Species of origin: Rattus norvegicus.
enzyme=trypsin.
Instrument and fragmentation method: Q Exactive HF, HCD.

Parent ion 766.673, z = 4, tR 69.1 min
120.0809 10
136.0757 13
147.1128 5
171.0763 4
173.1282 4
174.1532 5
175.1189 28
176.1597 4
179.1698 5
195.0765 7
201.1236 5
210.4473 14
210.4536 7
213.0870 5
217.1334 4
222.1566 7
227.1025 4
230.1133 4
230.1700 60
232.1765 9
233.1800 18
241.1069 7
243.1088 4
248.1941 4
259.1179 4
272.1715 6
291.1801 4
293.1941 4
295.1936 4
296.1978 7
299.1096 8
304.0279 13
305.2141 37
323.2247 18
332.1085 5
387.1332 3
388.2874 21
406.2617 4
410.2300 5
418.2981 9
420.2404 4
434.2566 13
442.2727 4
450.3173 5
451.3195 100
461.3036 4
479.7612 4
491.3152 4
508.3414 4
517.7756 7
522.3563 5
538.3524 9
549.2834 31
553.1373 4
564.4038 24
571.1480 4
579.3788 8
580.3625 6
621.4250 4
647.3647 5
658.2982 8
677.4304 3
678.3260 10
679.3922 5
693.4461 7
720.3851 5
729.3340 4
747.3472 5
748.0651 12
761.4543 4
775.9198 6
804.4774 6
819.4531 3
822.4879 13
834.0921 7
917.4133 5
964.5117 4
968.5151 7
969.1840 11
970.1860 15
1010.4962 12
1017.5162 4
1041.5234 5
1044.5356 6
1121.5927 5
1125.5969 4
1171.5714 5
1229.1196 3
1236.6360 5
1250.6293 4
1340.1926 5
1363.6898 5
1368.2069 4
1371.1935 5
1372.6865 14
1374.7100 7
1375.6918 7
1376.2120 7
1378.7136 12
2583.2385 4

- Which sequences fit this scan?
  [TMTpro]-EDESIRPFK[TMTpro]VETSDEEIK[TMTpro] 0.99

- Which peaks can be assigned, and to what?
  451.3195 [y1+], 564.4038 [y2+], 693.4461 [y3+], 822.4879 [y4+], 1125.5969 [y7+], 434.2566 [b1+], 549.2834 [b2+], 678.3260 [b3+], 517.7756 [b6++], 1121.5927 [b14++], 748.0651 [b14+++], 1250.6293 [b16++], 834.0921 [b16+++], 804.4774 [y4-H2O+], 1236.6360 [y8-H2O+], 747.3472 [b4-H2O+], 1017.5162 [b6-NH3+], 406.2617 [a1+], 332.1085 [int(DES)], 677.4304 [int(PFK[TMTpro])], 120.0809 [imm. F], 305.2141 [tag ion]

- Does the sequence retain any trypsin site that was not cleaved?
  The number of missed sites is 1: after K9.

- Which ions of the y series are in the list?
  y1, y2, y3, y4 and y7.

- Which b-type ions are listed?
  b1, b2, b3, b6, b14 and b16.

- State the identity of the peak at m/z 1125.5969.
  m/z: 1125.5969 | Ion: y7+ | Description: the last 7 residues (TSDEEIK), charge 1+